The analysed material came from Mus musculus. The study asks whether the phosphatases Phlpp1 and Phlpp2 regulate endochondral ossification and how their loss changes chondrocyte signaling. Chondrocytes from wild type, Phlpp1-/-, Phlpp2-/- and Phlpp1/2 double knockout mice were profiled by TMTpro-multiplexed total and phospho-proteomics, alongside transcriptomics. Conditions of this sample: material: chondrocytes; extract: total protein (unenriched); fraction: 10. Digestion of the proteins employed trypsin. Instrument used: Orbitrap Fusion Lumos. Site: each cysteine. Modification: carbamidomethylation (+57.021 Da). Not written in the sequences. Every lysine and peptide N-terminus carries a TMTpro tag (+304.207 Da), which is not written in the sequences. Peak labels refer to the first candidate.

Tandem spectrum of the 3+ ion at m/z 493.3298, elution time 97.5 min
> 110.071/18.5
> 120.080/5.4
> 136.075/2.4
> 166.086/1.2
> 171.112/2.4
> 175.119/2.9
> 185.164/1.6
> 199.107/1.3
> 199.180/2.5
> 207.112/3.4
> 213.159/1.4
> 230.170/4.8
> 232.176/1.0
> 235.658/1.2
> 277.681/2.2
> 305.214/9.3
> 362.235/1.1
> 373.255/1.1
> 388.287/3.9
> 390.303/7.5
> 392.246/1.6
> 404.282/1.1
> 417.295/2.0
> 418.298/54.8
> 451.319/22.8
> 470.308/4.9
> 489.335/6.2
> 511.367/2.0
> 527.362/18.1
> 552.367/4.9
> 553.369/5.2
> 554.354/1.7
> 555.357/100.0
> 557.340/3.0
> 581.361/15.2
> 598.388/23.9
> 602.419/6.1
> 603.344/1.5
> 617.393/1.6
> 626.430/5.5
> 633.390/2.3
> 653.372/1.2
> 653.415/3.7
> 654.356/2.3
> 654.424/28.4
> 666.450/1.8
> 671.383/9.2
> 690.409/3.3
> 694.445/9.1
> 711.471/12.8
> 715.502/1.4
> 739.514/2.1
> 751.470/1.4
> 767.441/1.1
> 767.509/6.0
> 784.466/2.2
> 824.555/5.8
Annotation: 451.319 y1, 598.388 y2, 711.471 y3, 824.555 y4, 418.298 b1, 555.357 b2, 654.424 b3, 767.509 b4, 581.361 y2-NH3, 694.445 y3-NH3, 390.303 a1, 527.362 a2, 626.430 a3, 739.514 a4, 185.164 internal VL-CO, 213.159 internal VL, 110.071 imm. H, 120.080 imm. F, 305.214 cleaved tag
Likeliest peptide: LHVLLFK, high
PTMs: only the fixed ones; Formula: C60[13C]14H122N12[15N]4O14; Theoretical neutral mass: 1476.9678 Da; Precursor error: -0.1 ppm; Bonds covered: 6 of 6; Protein match: Caveolae-associated protein 3 (Cavin3, Q91VJ2); Location: 122-128; Species: Mus musculus; Neutral mass: 1476.968 Da; Order taken from the database: none
Probably co-isolated: LYLINSPVVR/3 at m/z 493.31, with 175.119 y1, 373.255 y3, 470.308 y4, 557.340 y5, 671.383 y6, 784.466 y7